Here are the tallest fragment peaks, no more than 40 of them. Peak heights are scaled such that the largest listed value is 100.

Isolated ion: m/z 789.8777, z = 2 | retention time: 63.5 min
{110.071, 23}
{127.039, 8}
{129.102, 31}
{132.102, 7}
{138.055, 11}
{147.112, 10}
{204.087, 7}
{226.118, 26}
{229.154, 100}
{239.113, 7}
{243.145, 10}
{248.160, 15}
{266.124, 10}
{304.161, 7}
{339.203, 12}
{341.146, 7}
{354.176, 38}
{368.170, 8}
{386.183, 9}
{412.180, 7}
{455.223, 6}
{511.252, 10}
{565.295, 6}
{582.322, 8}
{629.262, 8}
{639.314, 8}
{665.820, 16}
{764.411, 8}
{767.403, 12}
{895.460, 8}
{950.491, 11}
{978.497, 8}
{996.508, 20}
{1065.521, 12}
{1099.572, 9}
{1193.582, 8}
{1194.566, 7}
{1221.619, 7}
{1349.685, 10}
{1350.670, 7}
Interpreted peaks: [(147.112, "y1 +K"), (248.160, "y2 +T"), (764.411, "y7"), (950.491, "y8 +W"), (1065.521, "y9 +D"), (1193.582, "y10 +Q"), (665.820, "y11++ +H"), (386.183, "b3 +FTH"), (629.262, "b5 +QD"), (129.102, "y1-H2O"), (368.170, "b3-H2O"), (110.071, "H immonium")]
Peptide call: FTHQDWTTSNLTK
Probability: 99%
PTMs: none
Precursor error: -4.2 ppm
Backbone bonds with an ion: 7 of 12

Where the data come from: Sample organism: Dreissena rostriformis bugensis. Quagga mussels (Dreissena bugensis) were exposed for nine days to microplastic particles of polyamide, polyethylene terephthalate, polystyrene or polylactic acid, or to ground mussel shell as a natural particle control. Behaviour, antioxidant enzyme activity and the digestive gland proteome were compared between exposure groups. Conditions of this sample: material: digestive gland. Digestion protease: trypsin. Spectrometer: Q Exactive HF-X.